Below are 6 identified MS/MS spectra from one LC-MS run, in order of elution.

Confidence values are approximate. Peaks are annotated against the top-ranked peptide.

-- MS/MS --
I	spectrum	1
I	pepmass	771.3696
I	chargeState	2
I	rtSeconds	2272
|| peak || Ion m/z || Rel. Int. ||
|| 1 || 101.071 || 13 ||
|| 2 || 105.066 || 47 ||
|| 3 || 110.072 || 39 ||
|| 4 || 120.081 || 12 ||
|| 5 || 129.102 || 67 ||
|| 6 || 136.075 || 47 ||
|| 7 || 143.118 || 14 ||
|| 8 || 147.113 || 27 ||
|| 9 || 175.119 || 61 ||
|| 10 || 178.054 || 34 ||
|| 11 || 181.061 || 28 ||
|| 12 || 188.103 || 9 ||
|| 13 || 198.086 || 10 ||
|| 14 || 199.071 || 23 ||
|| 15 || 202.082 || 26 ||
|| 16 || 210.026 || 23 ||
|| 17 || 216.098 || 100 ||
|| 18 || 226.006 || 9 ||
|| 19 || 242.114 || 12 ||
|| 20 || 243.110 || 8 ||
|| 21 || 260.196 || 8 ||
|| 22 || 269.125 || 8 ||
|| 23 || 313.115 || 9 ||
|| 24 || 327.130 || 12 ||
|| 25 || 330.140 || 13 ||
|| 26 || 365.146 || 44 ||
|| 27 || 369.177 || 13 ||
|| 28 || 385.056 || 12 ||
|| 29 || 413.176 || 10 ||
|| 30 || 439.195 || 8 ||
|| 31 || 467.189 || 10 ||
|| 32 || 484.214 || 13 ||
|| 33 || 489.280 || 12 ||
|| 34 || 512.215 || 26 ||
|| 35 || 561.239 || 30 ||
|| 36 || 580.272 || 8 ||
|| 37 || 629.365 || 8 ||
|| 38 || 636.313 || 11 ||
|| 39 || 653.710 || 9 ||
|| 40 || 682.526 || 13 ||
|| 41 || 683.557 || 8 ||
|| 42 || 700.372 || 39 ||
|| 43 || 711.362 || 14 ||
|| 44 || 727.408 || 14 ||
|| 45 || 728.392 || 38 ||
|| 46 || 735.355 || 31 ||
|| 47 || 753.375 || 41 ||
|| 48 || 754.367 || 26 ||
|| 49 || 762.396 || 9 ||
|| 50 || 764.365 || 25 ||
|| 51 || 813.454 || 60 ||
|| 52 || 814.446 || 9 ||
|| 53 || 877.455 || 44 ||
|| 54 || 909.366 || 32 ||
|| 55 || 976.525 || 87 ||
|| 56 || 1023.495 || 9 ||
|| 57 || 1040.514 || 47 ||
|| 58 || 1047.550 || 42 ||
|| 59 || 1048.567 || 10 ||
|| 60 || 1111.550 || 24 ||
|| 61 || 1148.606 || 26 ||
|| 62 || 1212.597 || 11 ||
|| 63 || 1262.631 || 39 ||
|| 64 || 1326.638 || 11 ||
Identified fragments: [(175.119, "y1 +R"), (489.280, "y4 +NSL"), (636.313, "y5 +M(+15.99)"), (764.365, "y6 +Q"), (877.455, "y7 +L"), (1040.514, "y8 +Y"), (1111.550, "y9 +A"), (1212.597, "y10 +T"), (1326.638, "y11 +N"), (216.098, "b2 +SQ"), (330.140, "b3 +N"), (700.372, "y6-CH4SO"), (813.454, "y7-CH4SO"), (976.525, "y8-CH4SO"), (1023.495, "y8-NH3"), (1047.550, "y9-CH4SO"), (1148.606, "y10-CH4SO"), (198.086, "b2-H2O"), (199.071, "b2-NH3"), (313.115, "b3-NH3"), (413.176, "b4-H2O"), (484.214, "b5-H2O"), (188.103, "a2"), (101.071, "immonium Q"), (136.075, "immonium Y")]
Best candidate: SQNTAYLQM(+15.99)NSLR
Conf.: 99%
Precursor error: -3.7 ppm
Matched intensity: 48%
Peptide ends: one end was not made by the enzyme

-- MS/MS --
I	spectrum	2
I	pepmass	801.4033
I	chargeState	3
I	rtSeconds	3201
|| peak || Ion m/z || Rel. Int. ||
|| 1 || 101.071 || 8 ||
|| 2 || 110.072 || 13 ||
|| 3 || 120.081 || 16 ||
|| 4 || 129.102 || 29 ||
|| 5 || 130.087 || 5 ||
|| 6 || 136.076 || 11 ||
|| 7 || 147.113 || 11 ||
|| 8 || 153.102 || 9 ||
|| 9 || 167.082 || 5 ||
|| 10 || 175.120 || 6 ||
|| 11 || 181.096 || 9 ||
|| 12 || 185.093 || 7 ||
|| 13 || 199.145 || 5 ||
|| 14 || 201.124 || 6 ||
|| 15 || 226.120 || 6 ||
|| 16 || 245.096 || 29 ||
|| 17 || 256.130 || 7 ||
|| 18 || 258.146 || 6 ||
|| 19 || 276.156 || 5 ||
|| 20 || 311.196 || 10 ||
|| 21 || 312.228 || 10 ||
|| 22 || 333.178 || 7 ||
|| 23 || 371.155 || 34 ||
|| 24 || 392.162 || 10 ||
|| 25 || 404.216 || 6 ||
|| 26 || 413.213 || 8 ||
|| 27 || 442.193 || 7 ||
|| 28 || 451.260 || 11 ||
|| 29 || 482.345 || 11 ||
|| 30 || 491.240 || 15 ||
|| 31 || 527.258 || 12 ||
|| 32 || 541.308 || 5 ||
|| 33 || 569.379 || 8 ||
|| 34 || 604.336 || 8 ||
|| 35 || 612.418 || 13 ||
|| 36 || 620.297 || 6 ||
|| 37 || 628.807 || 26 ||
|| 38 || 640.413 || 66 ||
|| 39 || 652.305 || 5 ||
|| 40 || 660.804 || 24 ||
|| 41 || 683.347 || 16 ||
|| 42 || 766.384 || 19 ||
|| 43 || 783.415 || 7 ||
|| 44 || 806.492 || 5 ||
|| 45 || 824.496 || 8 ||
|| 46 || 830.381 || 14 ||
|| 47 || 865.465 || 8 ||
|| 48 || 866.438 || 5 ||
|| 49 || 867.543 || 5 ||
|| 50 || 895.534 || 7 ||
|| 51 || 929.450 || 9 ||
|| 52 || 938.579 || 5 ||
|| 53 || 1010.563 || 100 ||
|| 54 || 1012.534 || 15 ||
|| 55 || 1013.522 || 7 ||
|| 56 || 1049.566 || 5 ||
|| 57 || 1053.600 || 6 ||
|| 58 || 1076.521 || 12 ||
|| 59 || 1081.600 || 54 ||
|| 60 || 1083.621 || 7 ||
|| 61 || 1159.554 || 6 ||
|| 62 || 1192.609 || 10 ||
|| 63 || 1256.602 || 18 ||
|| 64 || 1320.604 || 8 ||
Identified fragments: [(147.113, "y1 +K"), (276.156, "y2 +E"), (413.213, "y3 +H"), (527.258, "y4 +N"), (1320.604, "y11"), (660.804, "y11++"), (482.345, "b4"), (569.379, "b5 +S"), (640.413, "b6 +A"), (824.496, "b8 +PS"), (895.534, "b9 +A"), (1010.563, "b10 +D"), (1081.600, "b11 +A"), (541.308, "b11++"), (129.102, "y1-H2O"), (130.087, "y1-NH3"), (258.146, "y2-H2O"), (120.081, "b2-NH3++"), (806.492, "b8-H2O"), (929.450, "b18-NH3++"), (612.418, "a6"), (867.543, "a9"), (1053.600, "a11"), (167.082, "internal PS-H2O"), (185.093, "internal PS"), (201.124, "internal IS"), (256.130, "internal SAP"), (371.155, "internal PSAD"), (442.193, "internal PSADA"), (110.072, "immonium H")]
Best candidate: RVIISAPSADAPMFVMGMNHEK with an M+1 precursor
Conf.: 99%
Matched intensity: 59%

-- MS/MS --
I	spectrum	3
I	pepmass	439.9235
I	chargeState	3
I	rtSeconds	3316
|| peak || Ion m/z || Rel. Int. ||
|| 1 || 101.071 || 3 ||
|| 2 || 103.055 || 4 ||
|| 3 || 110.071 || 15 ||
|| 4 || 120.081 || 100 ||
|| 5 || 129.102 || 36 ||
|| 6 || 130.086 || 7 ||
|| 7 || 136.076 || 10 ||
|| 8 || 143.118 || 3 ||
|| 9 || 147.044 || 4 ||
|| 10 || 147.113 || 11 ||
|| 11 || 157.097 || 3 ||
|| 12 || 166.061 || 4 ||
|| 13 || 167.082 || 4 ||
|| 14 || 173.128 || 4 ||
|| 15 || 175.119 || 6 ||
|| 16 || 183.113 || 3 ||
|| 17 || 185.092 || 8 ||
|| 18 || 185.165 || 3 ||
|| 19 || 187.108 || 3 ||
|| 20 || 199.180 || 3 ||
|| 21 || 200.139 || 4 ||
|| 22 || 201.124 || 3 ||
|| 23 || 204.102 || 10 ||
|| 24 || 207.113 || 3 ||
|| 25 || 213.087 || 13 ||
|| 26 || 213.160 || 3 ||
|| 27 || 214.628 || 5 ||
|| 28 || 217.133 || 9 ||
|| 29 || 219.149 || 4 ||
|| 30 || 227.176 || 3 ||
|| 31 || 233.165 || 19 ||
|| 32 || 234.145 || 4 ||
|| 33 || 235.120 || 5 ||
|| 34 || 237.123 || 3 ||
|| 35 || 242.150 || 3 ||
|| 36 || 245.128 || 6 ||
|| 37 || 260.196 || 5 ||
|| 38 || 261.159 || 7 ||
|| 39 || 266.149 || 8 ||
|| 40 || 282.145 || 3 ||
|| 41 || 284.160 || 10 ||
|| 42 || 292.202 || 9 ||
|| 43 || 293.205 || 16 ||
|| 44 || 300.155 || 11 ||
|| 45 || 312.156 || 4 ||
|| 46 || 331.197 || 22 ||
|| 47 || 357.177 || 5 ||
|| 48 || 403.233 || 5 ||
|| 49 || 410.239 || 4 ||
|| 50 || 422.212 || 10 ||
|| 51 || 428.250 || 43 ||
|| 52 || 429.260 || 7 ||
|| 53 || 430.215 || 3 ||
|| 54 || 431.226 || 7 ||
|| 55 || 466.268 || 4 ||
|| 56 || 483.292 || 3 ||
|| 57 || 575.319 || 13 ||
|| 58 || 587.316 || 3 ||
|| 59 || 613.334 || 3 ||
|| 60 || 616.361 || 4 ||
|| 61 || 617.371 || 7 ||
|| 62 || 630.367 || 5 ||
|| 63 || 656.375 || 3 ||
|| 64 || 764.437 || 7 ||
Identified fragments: [(147.113, "y1 +K"), (234.145, "y2 +S"), (331.197, "y3 +P"), (428.250, "y4 +P"), (214.628, "y4++"), (575.319, "y5 +F"), (200.139, "b2 +AK"), (483.292, "b5 +PSV"), (242.150, "b5++"), (630.367, "b6 +F"), (129.102, "y1-H2O"), (130.086, "y1-NH3"), (157.097, "y3-H2O++"), (410.239, "y4-H2O"), (183.113, "b2-NH3"), (466.268, "b5-NH3"), (613.334, "b6-NH3"), (167.082, "internal PS-H2O"), (185.092, "internal PS"), (187.108, "internal SV"), (217.133, "internal FP-CO"), (233.165, "internal FI-CO"), (245.128, "internal FP"), (261.159, "internal FI"), (266.149, "internal PSV-H2O"), (282.145, "internal PPS"), (284.160, "internal PSV"), (431.226, "internal PSVF"), (120.081, "immonium F")]
Best candidate: AKPSVFIFPPSK
Conf.: 99%
Precursor error: -0.4 ppm
Matched intensity: 64%
Peptide ends: one end was not made by the enzyme

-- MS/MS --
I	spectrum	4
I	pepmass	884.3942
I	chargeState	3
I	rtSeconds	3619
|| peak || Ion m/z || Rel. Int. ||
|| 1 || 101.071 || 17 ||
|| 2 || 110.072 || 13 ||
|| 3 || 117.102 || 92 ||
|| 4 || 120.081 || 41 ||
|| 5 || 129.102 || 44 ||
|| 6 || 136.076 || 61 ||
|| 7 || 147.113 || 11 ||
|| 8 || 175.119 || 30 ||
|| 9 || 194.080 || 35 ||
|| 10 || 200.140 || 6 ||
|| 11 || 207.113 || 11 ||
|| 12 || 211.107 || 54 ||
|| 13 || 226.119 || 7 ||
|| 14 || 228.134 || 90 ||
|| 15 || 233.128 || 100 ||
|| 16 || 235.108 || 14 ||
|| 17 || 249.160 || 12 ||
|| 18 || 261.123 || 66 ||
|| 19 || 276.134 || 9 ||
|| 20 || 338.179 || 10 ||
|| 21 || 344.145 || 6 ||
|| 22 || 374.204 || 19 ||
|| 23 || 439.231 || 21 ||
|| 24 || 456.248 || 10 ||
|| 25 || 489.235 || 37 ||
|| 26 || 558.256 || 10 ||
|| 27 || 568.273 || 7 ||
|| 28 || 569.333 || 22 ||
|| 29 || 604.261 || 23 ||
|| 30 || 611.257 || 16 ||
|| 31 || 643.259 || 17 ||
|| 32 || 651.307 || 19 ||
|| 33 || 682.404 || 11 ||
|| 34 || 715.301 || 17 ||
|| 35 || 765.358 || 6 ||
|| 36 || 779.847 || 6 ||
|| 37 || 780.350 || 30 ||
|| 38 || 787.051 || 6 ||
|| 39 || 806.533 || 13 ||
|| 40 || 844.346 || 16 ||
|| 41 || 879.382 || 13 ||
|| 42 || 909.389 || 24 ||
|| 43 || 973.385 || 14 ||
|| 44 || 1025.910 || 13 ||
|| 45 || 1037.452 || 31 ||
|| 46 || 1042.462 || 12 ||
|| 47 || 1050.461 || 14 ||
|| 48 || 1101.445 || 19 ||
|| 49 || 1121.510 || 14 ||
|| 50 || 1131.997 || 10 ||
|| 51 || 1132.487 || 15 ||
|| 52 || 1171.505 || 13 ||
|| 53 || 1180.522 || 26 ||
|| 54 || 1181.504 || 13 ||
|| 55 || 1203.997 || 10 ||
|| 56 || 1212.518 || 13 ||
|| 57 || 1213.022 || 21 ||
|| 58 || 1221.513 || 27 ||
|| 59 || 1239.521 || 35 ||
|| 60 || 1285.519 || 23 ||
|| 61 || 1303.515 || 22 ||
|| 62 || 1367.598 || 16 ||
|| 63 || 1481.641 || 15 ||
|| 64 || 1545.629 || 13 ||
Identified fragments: [(175.119, "y1 +R"), (338.179, "y2 +Y"), (439.231, "y3 +T"), (568.273, "y4 +E"), (715.301, "y5 +M(+15.99)"), (844.346, "y6 +E"), (973.385, "y7 +E"), (1101.445, "y8 +Q"), (1303.515, "y9 +W(+15.99)"), (1545.629, "y11 +NK"), (1025.910, "y15++"), (1212.518, "y18++ +PYL"), (228.134, "b2 +VQ"), (1042.462, "b16++"), (651.307, "y5-CH4SO"), (780.350, "y6-CH4SO"), (909.389, "y7-CH4SO"), (1037.452, "y8-CH4SO"), (1239.521, "y9-CH4SO"), (1285.519, "y9-H2O"), (643.259, "y9-H2O++"), (1180.522, "y18-CH4SO++"), (1203.997, "y18-NH3++"), (211.107, "b2-NH3"), (200.140, "a2"), (344.145, "internal LDD"), (374.204, "internal PYL"), (489.235, "internal PYLD"), (604.261, "internal PYLDD"), (101.071, "immonium Q"), (120.081, "immonium F"), (136.076, "immonium Y"), (1213.022, "y18++ isotope")]
Best candidate: VQPYLDDFQNKW(+15.99)QEEM(+15.99)ETYR
Conf.: 90%
Precursor error: -1.4 ppm
Matched intensity: 55%

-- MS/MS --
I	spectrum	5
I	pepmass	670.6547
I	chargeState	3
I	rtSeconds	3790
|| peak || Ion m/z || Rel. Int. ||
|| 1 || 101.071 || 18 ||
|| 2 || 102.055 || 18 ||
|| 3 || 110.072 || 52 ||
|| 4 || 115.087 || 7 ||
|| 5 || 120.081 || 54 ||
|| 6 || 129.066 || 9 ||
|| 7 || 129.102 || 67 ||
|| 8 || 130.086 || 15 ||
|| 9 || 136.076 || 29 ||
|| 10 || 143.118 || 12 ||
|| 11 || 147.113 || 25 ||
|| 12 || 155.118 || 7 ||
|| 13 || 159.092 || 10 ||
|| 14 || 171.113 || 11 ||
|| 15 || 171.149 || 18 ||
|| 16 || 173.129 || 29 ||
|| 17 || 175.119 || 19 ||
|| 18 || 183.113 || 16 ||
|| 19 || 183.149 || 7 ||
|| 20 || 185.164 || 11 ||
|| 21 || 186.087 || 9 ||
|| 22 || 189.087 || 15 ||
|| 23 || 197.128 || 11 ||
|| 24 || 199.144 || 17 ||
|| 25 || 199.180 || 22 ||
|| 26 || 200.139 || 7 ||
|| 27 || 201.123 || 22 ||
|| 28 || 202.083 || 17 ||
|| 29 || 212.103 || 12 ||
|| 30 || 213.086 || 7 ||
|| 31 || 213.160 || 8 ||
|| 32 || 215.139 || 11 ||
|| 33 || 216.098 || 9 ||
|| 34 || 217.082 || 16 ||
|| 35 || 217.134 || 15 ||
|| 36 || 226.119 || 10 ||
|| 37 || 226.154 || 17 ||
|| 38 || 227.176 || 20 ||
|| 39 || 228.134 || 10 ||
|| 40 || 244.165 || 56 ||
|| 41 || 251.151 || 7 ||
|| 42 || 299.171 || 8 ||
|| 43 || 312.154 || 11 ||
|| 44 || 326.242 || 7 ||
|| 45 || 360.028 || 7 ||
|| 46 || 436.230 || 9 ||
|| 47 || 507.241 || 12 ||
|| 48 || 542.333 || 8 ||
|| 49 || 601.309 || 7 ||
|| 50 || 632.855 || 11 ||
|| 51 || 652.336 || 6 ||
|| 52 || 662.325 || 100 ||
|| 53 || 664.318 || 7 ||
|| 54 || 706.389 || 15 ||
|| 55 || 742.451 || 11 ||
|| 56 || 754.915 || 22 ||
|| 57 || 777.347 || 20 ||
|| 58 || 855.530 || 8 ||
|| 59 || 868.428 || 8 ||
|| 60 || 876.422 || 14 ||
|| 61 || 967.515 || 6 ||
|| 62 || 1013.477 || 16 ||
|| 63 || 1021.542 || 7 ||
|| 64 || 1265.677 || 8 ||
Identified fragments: [(175.119, "y1 +R"), (436.230, "y3 +NF"), (662.325, "y5 +PE"), (777.347, "y6 +D"), (876.422, "y7 +V"), (1013.477, "y8 +H"), (507.241, "y8++"), (217.082, "b2 +SE"), (312.154, "b3-H2O"), (189.087, "a2"), (102.055, "immonium E"), (110.072, "immonium H"), (120.081, "immonium F")]
Best candidate: SELHC[+71.0371]DKLHVDPENFR
Conf.: 90%

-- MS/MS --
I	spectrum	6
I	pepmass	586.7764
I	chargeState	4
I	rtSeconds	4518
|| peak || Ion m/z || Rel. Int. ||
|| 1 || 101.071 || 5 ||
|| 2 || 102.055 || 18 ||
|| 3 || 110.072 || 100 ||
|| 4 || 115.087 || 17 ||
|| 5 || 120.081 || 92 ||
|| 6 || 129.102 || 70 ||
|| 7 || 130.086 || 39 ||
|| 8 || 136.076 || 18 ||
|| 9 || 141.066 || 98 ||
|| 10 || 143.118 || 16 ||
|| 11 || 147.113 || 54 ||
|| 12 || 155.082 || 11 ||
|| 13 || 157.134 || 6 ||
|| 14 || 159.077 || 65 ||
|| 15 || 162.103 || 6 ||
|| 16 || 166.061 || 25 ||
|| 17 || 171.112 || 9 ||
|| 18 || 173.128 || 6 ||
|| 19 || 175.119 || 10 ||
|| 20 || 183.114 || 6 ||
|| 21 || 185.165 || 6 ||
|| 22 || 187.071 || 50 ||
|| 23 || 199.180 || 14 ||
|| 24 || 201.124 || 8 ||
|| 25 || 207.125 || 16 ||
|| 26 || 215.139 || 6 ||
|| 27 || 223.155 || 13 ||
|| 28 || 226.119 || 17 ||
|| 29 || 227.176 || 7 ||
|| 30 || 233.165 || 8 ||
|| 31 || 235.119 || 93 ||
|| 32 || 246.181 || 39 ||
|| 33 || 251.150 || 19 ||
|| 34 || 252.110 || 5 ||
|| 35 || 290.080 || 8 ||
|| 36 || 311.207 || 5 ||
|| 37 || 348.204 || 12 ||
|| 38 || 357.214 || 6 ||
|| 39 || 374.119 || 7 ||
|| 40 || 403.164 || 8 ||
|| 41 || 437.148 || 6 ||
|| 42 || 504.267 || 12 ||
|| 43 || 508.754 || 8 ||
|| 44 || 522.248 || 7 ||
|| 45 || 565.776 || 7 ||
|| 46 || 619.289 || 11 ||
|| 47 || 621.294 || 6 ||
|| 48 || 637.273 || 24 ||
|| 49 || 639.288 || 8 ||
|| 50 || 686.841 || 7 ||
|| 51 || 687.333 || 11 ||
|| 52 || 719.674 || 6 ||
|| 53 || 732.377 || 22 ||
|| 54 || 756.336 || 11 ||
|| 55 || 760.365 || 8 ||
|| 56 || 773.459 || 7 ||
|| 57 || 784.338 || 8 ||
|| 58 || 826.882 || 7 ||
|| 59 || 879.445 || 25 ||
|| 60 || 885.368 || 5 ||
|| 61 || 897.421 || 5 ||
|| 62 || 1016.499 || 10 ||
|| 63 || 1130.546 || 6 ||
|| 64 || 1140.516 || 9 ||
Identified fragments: [(147.113, "y1 +K"), (246.181, "y2 +V"), (504.267, "y4 +EE"), (619.289, "y5 +D"), (732.377, "y6 +L"), (879.445, "y7 +F"), (1016.499, "y8 +H"), (508.754, "y8++"), (1130.546, "y9 +N"), (565.776, "y9++"), (686.841, "y11++ +LE"), (187.071, "b2 +AD"), (129.102, "y1-H2O"), (130.086, "y1-NH3"), (357.214, "y3-H2O"), (621.294, "y10-H2O++"), (403.164, "b7-H2O++"), (159.077, "a2"), (207.125, "internal PH-CO"), (223.155, "internal HL-CO"), (235.119, "internal PH"), (251.150, "internal HL"), (252.110, "internal NH"), (290.080, "internal C[+71.0371]D"), (348.204, "internal PHL"), (374.119, "internal DEE"), (437.148, "internal C[+71.0371]DF"), (522.248, "internal PHLC[+71.0371]"), (637.273, "internal PHLC[+71.0371]D"), (784.338, "internal PHLC[+71.0371]DF"), (102.055, "immonium E"), (110.072, "immonium H"), (120.081, "immonium F")]
Best candidate: ADPHLC[+71.0371]DFLENHFLDEEVK with an M+2 precursor
Conf.: 90%

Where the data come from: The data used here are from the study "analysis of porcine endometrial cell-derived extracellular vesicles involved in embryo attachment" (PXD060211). Sample organism: Sus scrofa domesticus. Experimental condition: strain: primary endometrial cells; material: extracellular vesicles from cell culture medium; medium: DMEM without fetal bovine serum. The protein sample was treated with trypsin for digestion. Measurements were performed with Q Exactive as the instrument.